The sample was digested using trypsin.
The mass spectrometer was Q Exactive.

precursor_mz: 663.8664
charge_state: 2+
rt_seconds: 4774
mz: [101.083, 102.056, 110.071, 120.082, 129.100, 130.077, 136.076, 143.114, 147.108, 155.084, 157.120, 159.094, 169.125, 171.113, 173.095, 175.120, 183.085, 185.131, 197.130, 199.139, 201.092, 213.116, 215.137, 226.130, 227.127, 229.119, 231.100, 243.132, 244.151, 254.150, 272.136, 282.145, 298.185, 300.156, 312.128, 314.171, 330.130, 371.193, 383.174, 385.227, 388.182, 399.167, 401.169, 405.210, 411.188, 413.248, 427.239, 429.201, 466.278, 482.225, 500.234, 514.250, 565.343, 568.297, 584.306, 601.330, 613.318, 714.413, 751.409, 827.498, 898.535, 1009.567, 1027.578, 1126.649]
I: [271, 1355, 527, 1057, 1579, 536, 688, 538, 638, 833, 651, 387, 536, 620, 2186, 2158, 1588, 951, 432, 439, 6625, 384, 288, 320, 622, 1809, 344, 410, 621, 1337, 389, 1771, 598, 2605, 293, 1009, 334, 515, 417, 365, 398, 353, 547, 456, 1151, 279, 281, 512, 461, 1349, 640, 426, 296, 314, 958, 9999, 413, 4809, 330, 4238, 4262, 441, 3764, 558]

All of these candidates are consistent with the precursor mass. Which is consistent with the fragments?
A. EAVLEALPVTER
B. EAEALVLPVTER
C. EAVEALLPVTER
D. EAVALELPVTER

C. Compare the matched b and y ions: 8 for A, 9 for B, 12 for C and 9 for D.

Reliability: 0.99
Annotation: 102.056 [a1], 171.113 [int AV], 173.095 [a2], 175.120 [y1], 197.130 [int PV], 229.119 [int VE], 231.100 [int TE], 282.145 [b3-H2O], 300.156 [b3], 314.171 [int EAL], 371.193 [int AVEA], 388.182 [y3-NH3], 405.210 [y3], 411.188 [b4-H2O], 429.201 [b4], 482.225 [b5-H2O], 500.234 [b5], 584.306 [y5-NH3], 601.330 [y5], 613.318 [b6], 714.413 [y6], 827.498 [y7], 898.535 [y8], 1009.567 [y9-H2O], 1027.578 [y9], 1126.649 [y10]